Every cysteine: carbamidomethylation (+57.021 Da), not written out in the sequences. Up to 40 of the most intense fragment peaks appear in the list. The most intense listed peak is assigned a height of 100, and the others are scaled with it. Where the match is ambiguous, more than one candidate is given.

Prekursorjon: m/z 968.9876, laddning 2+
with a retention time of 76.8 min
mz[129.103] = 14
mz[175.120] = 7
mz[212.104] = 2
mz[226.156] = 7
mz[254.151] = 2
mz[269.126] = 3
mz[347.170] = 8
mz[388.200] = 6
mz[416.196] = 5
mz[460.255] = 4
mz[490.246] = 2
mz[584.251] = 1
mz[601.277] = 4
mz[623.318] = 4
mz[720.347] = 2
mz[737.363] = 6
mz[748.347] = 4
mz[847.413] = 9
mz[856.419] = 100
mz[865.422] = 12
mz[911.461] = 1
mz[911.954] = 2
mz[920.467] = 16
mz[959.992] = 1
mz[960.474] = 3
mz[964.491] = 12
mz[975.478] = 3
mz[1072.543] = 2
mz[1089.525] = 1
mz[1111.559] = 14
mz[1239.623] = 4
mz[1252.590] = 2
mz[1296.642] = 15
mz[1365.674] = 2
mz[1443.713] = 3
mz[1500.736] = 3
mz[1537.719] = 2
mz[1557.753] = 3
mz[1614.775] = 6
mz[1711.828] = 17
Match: PKPGGGFGQFVQNYIGDR - almost certain, 99%
Modified residues: none; Elemental formula: C88H129N25O25; Calculated monoisotopic mass: 1935.9591 Da; Precursor mass error: +0.8 ppm; Backbone bonds with an ion: 16 of 17; Protein match: AtTam37 zinc finger domain-containing protein (KIW84_056790, A0A9D4WZA6); Position in protein: 2-19; Taxon: Pisum sativum; Measured neutral mass: 1935.961 Da; Stretches of unproven order: G16-D17
Interpreted peaks:
m/z 175.120: y1
m/z 347.170: y3
m/z 460.255: y4
m/z 623.318: y5
m/z 737.363: y6
m/z 865.422: y7
m/z 964.491: y8
m/z 1111.559: y9
m/z 1239.623: y10
m/z 1296.642: y11
m/z 1443.713: y12
m/z 1500.736: y13
m/z 1557.753: y14
m/z 1614.775: y15
m/z 1711.828: y16
m/z 856.419: y16 2+
m/z 920.467: y17 2+
m/z 226.156: b2
m/z 847.413: y7-H2O
m/z 911.461: y17-H2O 2+
m/z 911.954: y17-NH3 2+
m/z 959.992: prec-H2O 2+
m/z 960.474: prec-NH3 2+
m/z 212.104: int PGG
m/z 269.126: int PGGG
m/z 416.196: int PGGGF

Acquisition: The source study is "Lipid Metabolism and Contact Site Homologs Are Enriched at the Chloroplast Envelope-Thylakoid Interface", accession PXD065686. The biological source of the sample is Lathyrus oleraceus. Pea chloroplasts were lysed, and membranes were separated on discontinuous then continuous sucrose gradients. Fractions were TCA-precipitated, gel-loaded and digested in-gel with trypsin. Peptides were run by nano-LC-MS/MS on a CSH C18 column with an Orbitrap Eclipse and searched with Mascot. Conditions of this sample: material: chloroplast membrane fraction; extract: sucrose gradient membrane fraction, in-gel tryptic digest. Digestion was done with trypsin. Mass spectrometer: Orbitrap Eclipse.